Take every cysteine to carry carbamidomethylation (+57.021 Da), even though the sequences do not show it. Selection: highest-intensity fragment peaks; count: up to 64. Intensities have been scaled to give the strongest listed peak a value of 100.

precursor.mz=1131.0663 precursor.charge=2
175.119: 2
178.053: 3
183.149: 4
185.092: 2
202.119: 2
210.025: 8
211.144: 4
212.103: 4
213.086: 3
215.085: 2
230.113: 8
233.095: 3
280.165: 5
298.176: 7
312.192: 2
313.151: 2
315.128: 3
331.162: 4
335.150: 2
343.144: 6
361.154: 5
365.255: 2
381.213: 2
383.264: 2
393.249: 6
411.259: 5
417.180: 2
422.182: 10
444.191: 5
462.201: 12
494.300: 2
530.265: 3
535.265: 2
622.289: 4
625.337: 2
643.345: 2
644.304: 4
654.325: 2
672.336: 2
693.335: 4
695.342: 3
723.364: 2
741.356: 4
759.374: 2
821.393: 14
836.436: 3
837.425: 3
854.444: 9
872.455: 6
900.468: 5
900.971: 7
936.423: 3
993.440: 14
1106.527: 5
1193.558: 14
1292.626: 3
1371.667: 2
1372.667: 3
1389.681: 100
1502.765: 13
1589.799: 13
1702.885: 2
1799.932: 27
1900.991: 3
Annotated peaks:
  175.119 y1
  335.150 y2
  422.182 y3
  535.265 y4
  693.335 y6
  821.393 y7
  936.423 y8
  993.440 y9
  1106.527 y10
  1193.558 y11
  1292.626 y12
  1389.681 y13
  695.342 y13 2+
  1502.765 y14
  1589.799 y15
  1702.885 y16
  1799.932 y17
  900.468 y17 2+
  1900.991 y18
  233.095 b2
  361.154 b3
  462.201 b4
  672.336 b6
  759.374 b7
  872.455 b8
  1371.667 y13-H2O
  215.085 b2-H2O
  343.144 b3-H2O
  444.191 b4-H2O
  654.325 b6-H2O
  741.356 b7-H2O
  854.444 b8-H2O
  183.149 internal PL-CO
  202.119 internal TQ-CO
  211.144 internal PL
  212.103 internal TQ-H2O
  230.113 internal TQ
  280.165 internal PLS-H2O
  298.176 internal PLS
  312.192 internal TPL
  313.151 internal TQT-H2O
  315.128 internal DQA
  331.162 internal TQT
  411.259 internal PLSL
  900.971 y17 2+ iso1
  1372.667 y13-H2O iso1
Match: MTQTPLSLPVSLGDQASISCR (99%)
Modifications: only the fixed ones
Monoisotopic mass: 2260.1192 Da
Bond coverage: 18 of 20
Termini: one end was not made by the enzyme

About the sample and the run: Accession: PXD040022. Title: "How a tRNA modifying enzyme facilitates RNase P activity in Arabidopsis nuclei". Sampled organism(s): Nicotiana benthamiana. Conditions of this sample: material: leaves; extract: immunoprecipitation. Protein cleavage by trypsin. Tandem mass spectra were obtained on Q Exactive.